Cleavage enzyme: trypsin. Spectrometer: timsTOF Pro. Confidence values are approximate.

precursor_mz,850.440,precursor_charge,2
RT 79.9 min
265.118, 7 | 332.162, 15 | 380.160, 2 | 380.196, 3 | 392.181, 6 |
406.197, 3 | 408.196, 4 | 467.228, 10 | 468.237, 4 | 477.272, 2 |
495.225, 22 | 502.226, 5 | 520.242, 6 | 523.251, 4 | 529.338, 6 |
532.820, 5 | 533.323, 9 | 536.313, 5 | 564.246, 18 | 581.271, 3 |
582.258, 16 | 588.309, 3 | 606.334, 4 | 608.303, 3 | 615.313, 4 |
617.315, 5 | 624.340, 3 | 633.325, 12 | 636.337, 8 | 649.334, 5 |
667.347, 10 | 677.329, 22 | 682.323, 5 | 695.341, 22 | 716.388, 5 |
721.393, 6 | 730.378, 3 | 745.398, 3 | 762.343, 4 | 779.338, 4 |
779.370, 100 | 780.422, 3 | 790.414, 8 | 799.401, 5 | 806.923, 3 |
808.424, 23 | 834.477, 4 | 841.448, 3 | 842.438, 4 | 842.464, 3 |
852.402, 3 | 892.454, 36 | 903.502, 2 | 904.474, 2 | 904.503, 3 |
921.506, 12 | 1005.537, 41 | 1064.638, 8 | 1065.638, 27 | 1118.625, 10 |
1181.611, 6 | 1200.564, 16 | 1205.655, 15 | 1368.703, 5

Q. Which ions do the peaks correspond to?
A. 581.27 (y4+), 682.32 (y5+), 779.37 (y6+), 892.45 (y7+), 1005.54 (y8+), 1118.63 (y9+), 1205.66 (y10+), 806.92 (y13++), 332.16 (b3+), 495.23 (b4+), 582.26 (b5+), 695.34 (b6+), 808.42 (b7+), 921.51 (b8+), 762.34 (y6-NH3+), 564.25 (b5-H2O+), 677.33 (b6-H2O+), 790.41 (b7-H2O+), 903.50 (b8-H2O+), 467.23 (a4+), 667.35 (a6+), 265.12 (int TY), 408.20 (int PFY), 477.27 (int YSIL), 721.39 (int PFYSIL), 904.50 (b8-H2O+ isotope)

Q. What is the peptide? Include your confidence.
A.
1. SPFYSILLPTYNER [very strong]
Another precursor seems to contribute: EYLNLPPEIVPATLK (2+), giving 406.20 (b3+), 520.24 (b4+), 529.34 (y5+), 633.33 (b5+), 730.38 (b6+), 1064.64 (y10+)